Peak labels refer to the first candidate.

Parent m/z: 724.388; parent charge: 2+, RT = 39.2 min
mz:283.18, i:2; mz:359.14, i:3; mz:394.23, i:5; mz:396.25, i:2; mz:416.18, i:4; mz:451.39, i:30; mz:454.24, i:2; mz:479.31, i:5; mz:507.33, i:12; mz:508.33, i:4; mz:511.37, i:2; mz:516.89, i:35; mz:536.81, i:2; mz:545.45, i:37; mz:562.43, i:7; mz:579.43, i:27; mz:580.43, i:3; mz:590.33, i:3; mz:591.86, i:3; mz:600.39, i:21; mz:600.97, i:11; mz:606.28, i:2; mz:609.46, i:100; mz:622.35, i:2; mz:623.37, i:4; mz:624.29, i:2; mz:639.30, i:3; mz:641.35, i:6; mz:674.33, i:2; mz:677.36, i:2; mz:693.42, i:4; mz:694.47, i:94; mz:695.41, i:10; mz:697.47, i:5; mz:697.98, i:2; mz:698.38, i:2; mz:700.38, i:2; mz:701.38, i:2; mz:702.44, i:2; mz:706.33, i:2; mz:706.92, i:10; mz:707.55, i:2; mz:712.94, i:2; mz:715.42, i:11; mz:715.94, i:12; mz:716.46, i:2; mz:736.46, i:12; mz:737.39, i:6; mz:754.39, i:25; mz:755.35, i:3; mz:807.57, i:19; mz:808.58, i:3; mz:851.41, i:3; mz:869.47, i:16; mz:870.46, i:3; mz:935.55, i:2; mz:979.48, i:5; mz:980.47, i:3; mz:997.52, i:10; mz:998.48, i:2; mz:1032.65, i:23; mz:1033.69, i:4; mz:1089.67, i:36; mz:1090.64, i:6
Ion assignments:
y1 +K(+304.21)	451.39
y2 +Q	579.43
y3 +D	694.47
y4 +I	807.57
y5 +Q	935.55
y6 +P	1032.65
y6++	516.89
y7 +G	1089.67
y7++	545.45
y8++ +Q	609.46
b3 +TEQ	359.14
b4 +G	416.18
b6 +PQ	641.35
b7 +I	754.39
b8 +D	869.47
b9 +Q	997.52
y2-NH3	562.43
y3-NH3	677.36
y8-H2O++	600.39
b6-H2O	623.37
b7-H2O	736.46
b8-H2O	851.41
b9-H2O	979.48
parent-H2O++	715.42
y2 isotope	580.43
y3 isotope	695.41
b7 isotope	755.35
y4 isotope	808.58
b8 isotope	870.46
b9 isotope	998.48
y6 isotope	1033.69
y7 isotope	1090.64
Proposed peptide: TEQGPQIDQK(+304.21)
Estimated probability: 0.99
Modifications: a TMTpro tag on K10
Elemental formula: C55[13C]7H103N15[15N]2O22
Theoretical neutral mass: 1446.7639 Da
Intensity explained: 82%
Bonds covered: 8 of 9
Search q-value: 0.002
Source protein: Retinaldehyde dehydrogenase 3 (ALDH1A3, P47895)
Position in protein: 351-360
Protein's organism: Homo sapiens
Observed mass: 1446.761 Da
Order not shown by the fragments: T1-E2

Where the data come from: Organism(s): Homo sapiens. Sample conditions: material: cultured cells; mixed conditions: mesothelioma patient-derived cell lines 7T, 8T, 13T and healthy primary control cells. Protease: trypsin. Mass spectrometer Orbitrap Fusion Lumos, fragmentation CID. Fragment m/z values are accurate only to about 0.5.